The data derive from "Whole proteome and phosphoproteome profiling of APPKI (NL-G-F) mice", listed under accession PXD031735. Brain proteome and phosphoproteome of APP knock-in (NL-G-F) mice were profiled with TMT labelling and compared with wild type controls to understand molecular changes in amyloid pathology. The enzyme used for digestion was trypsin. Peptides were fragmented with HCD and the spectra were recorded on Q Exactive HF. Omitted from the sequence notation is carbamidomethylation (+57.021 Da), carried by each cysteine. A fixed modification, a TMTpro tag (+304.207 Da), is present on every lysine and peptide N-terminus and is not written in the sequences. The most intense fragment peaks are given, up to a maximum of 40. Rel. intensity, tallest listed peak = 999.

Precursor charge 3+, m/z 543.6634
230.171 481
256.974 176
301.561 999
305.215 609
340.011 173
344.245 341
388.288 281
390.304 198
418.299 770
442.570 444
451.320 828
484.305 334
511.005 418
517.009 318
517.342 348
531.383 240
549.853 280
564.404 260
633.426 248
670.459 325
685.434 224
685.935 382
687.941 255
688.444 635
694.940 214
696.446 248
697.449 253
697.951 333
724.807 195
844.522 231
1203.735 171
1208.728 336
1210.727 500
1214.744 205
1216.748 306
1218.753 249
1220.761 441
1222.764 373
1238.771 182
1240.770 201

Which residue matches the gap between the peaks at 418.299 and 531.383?
The match is leucine or isoleucine (L/I): gap 113.084, residue mass 113.084.

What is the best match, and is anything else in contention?
LLRPNS[Phospho]LK
Estimated confidence: confident, 99%

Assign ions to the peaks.
cleaved tag (305.215), b3++ (344.245), a1 (390.304), b1 (418.299), y1 (451.320), b6-H3PO4++ (484.305), precursor-H3PO4+++ (511.005), b2 (531.383), y2 (564.404), y3-H3PO4 (633.426), b3-NH3 (670.459), y5-H3PO4 (844.522)